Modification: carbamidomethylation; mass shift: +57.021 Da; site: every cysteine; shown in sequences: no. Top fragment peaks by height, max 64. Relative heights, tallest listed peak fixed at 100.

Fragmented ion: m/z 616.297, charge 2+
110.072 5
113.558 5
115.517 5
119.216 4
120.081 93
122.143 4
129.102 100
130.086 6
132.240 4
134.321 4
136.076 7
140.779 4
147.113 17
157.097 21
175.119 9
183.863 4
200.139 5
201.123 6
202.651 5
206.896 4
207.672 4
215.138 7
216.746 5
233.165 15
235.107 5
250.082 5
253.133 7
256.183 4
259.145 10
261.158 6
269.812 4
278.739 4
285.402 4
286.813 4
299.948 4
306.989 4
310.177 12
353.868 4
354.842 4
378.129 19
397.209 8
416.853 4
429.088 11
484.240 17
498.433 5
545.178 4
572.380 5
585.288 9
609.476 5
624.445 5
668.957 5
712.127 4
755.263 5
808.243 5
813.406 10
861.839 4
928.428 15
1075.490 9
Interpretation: [+43.0058]-LFDDLTSSYK
Chance of being right: 0.99
Modifications: carbamylation on the N-terminus
Formula: C55H82N12O20
Calculated monoisotopic mass: 1230.5768 Da
Matched intensity: 62%
Backbone bonds with an ion: 8 of 9
Protein match: Serine/threonine-protein phosphatase 2A 56 kDa regulatory subunit alpha isoform (PPP2R5A, Q15172)
Residues: 429-438
Precursor neutral mass: 1230.579 Da
Residues the ladder does not order: D4-L5
Peak identities: a1 at 129.102 | immonium F at 120.081 | b1 at 157.097 | internal FDD at 378.129 | y4 at 484.240 | y1 at 147.113 | y8 at 928.428 | y2 at 310.177 | y7 at 813.406 | y9 at 1075.490 | y5 at 585.288 | y3 at 397.209 | internal LT at 215.138 | immonium Y at 136.076 | y1-NH3 at 130.086

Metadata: Source organism: Homo sapiens. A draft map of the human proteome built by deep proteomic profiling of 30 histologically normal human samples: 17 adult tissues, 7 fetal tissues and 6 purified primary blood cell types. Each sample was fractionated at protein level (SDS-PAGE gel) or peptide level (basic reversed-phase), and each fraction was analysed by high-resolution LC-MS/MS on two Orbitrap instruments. Experimental condition: clinical group: histologically normal; time: adult; material: CD4+ T cells; extract: basic reversed-phase peptide fractionation; method: basic reversed-phase fractionation, LTQ Orbitrap Velos; fraction: 22. Enzyme used for proteolysis: trypsin. The technique used to fragment the peptides was HCD.